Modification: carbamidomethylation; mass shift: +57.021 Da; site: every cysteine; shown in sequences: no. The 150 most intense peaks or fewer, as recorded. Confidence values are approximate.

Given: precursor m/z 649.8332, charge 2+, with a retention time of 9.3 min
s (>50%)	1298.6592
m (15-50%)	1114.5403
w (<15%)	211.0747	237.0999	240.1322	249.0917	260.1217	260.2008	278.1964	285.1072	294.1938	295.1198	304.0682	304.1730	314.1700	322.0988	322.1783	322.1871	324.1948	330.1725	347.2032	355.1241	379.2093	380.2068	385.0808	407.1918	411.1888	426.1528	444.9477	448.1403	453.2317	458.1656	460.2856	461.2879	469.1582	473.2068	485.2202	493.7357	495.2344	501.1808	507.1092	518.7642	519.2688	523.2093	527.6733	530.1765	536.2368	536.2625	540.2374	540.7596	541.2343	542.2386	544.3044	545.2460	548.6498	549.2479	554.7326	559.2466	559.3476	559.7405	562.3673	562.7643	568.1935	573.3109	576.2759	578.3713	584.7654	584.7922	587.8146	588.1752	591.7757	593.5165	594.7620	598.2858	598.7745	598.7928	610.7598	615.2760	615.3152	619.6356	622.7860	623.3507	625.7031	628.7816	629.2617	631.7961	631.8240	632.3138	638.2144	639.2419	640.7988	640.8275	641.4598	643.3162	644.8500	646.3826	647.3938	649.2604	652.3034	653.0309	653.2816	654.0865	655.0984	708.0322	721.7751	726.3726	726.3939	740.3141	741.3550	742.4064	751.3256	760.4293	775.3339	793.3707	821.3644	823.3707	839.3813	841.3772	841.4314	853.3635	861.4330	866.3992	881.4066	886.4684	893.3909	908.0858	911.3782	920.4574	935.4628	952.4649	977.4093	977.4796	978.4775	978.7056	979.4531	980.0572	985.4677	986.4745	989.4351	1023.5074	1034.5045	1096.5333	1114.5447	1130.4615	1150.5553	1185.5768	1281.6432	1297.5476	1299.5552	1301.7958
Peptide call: IAHGCNSVLATR
Assignment confidence: 0.99
Calculated monoisotopic mass: 1297.6561 Da | Precursor error: -3.3 ppm | Intensity explained: 79% | Bond coverage: 10 of 11 | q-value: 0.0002 | Source protein: Formate--tetrahydrofolate ligase (fhs, B2UN63) | Protein positions: 277-288 | Organism: Akkermansia muciniphila | Neutral mass: 1297.652 Da | Termini: one end was not made by the enzyme | Order not fixed by the main ion series: T11-R12
Peak assignments: 294.1938 a3, 304.1730 b3-H2O, 322.1871 b3, 330.1725 y3-NH3, 347.2032 y3, 379.2093 b4, 411.1888 b8-H2O^2+, 426.1528 int AHGC, 460.2856 y4, 461.2879 y4 isotope, 469.1582 int HGCN, 640.8275 p-H2O^2+, 646.3826 y6, 653.2816 b6, 740.3141 b7, 760.4293 y7, 821.3644 b8-H2O, 839.3813 b8, 920.4574 y8, 952.4649 b9, 977.4796 y9, 978.4775 y9 isotope, 1023.5074 b10, 1096.5333 y10-H2O, 1114.5403 y10, 1185.5768 y11, 1298.6592 p

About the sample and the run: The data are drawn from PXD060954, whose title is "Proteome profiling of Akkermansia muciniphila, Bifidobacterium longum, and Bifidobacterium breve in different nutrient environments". Sample from Akkermansia muciniphila ATCC BAA-835. The sample: strain: ATCC BAA-835; treatment: monoculture; medium: BHI base medium; material: cell pellet; time: 24 h. The peptides come from proteins digested with trypsin. For these measurements the instrument was timsTOF Pro.